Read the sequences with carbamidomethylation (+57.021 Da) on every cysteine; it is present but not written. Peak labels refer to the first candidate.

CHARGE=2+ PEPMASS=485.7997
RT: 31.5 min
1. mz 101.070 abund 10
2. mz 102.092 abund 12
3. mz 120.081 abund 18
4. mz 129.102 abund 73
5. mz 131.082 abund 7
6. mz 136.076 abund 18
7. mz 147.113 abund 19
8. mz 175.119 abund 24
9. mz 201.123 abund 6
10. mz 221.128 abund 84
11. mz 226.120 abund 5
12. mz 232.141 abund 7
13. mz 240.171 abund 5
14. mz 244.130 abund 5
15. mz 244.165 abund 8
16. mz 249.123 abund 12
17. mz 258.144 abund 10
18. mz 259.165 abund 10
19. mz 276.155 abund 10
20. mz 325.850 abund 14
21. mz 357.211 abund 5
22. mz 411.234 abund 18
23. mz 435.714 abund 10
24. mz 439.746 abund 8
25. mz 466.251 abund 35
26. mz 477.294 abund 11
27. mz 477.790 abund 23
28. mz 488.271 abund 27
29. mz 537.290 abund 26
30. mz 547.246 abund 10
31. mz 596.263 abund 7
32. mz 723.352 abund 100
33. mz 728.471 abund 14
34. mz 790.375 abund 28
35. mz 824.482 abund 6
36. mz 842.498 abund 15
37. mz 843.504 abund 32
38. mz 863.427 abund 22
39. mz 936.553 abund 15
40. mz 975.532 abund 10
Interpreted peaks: y1 147.113 | y2 276.155 | y7 842.498 | b2 244.130 | b3 357.211 | b7 824.482 | y1-H2O 129.102 | y2-H2O 258.144 | b2-H2O 226.120
Possible identities:
#1 KDLKPLEK (prob. 90%)
Mods: none
Calculated mass: 969.5859 Da
Error: -1.1 ppm
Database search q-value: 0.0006
Observed mass: 969.585 Da

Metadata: Origin (species): Drosophila melanogaster. The proteins underwent trypsin digestion. Note that the instrument was Q Exactive.